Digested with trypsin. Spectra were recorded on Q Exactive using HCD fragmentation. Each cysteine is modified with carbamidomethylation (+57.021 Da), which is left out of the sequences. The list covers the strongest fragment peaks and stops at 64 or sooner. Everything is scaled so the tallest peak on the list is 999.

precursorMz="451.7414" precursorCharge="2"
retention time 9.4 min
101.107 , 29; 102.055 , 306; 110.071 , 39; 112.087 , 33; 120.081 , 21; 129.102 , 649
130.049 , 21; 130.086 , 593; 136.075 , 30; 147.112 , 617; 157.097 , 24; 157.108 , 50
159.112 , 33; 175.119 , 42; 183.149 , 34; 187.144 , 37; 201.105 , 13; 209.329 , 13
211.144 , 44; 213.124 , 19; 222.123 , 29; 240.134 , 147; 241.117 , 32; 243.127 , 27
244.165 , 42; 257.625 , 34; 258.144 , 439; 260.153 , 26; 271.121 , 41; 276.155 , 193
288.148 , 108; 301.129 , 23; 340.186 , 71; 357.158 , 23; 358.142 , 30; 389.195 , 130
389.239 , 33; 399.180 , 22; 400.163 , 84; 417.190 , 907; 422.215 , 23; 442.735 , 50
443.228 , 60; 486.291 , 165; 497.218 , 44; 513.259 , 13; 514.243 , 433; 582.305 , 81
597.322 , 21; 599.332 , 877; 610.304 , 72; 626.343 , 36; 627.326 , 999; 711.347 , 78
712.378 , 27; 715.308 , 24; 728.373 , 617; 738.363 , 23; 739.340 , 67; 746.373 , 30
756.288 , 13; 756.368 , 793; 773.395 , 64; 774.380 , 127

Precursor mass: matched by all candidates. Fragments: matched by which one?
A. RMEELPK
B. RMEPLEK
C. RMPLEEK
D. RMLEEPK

RMEPLEK (B). Series b and y, matched ions: 7 for A, 11 for B, 6 for C and 5 for D.

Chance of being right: 99%
Peak identities:
- y1, 147.112
- y2, 276.155
- y3, 389.239
- y4, 486.291
- y6, 746.373
- b2, 288.148
- b3, 417.190
- b4, 514.243
- b4++, 257.625
- b5, 627.326
- b6, 756.368
- y1-H2O, 129.102
- y1-NH3, 130.086
- y2-H2O, 258.144
- y5-H2O, 597.322
- b2-NH3, 271.121
- b3-H2O, 399.180
- b3-NH3, 400.163
- b4-NH3, 497.218
- b5-NH3, 610.304
- b6-H2O, 738.363
- b6-NH3, 739.340
- a2, 260.153
- a3, 389.195
- a5, 599.332
- a6, 728.373
- parent-H2O++, 442.735
- parent-NH3++, 443.228
- PL-CO internal, 183.149
- PL internal, 211.144
- EPL internal, 340.186
- MEP internal, 358.142
- Imm-K, 101.107
- Imm-E, 102.055
- Imm-R-NH3, 112.087